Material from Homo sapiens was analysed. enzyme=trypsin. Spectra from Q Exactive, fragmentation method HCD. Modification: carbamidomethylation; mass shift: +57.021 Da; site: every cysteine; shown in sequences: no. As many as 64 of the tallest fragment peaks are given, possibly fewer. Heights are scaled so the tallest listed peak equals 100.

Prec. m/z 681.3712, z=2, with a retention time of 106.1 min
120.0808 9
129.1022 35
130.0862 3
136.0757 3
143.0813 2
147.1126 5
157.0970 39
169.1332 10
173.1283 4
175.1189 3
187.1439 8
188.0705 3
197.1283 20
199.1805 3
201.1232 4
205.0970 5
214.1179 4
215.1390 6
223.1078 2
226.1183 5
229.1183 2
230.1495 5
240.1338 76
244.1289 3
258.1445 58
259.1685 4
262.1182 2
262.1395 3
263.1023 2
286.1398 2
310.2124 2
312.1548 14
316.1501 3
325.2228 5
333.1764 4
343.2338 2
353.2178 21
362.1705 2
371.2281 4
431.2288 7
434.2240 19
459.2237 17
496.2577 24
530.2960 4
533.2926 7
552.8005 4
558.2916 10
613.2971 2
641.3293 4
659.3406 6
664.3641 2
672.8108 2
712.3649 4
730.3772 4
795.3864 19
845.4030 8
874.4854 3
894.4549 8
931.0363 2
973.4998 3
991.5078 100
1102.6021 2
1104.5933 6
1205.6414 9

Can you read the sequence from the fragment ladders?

Since the precursor at m/z 681.3712 has charge 2+, its neutral mass is 1360.728 Da.

Take water plus a proton (19.018) as the start and read the y series from the C-terminus:
y1 147.1126: +128.0948 = K
y2 262.1395: +115.0269 = D
y3 333.1764: +71.0369 = A
y4 434.2240: +101.0476 = T
y5 533.2926: +99.0686 = V
y7 795.3864: +262.0938 = a gap that fits D + F, or M + M (order open)
y8 894.4549: +99.0685 = V
y9 991.5078: +97.0529 = P
y10 1104.5933: +113.0855 = L/I
y11 1205.6414: +101.0481 = T
Last y ion to MH+: 156.09 = a gap that fits R, or G + V (order open)

Here is the b series, read from the N-terminus and starting from a proton (1.007):
b(n) 157.0970: +156.0897 = a gap that fits R, or G + V (order open)
b(n) 258.1445: +101.0475 = T
b(n) 371.2281: +113.0836 = L/I

Result: [gap 156.0897]TLPV[gap 262.0938]VTADK, incomplete where a mass is shown. L is written for L/I.

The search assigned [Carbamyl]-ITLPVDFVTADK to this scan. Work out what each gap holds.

[Carbamyl]-I weighs 156.090, for the gap of 156.0897.
DF weighs 262.095, for the gap of 262.0938.
Whole peptide: calculated 1360.724 Da, measured 1360.728.

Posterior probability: 85%
Peak labels: {"991.5078": "y9", "240.1338": "b2-H2O", "258.1445": "b2", "157.0970": "b1", "129.1022": "a1", "496.2577": "y9^2+", "353.2178": "b3-H2O", "197.1283": "internal PV", "795.3864": "y7", "434.2240": "y4", "459.2237": "internal PVDF", "312.1548": "internal PVD", "169.1332": "internal PV-CO", "558.2916": "internal PVDFV", "1205.6414": "y11", "120.0808": "imm(F)", "894.4549": "y8", "187.1439": "internal TL-CO", "533.2926": "y5", "215.1390": "internal TL", "1104.5933": "y10", "659.3406": "internal PVDFVT", "147.1126": "y1", "230.1495": "a2", "333.1764": "y3", "201.1232": "internal VT", "371.2281": "b3", "552.8005": "y10^2+", "173.1283": "internal VT-CO", "262.1395": "y2", "244.1289": "y2-H2O", "130.0862": "y1-NH3", "973.4998": "y9-H2O", "316.1501": "y3-NH3", "362.1705": "internal VDF", "343.2338": "a3", "310.2124": "internal LPV", "664.3641": "b6-H2O", "263.1023": "internal DF"}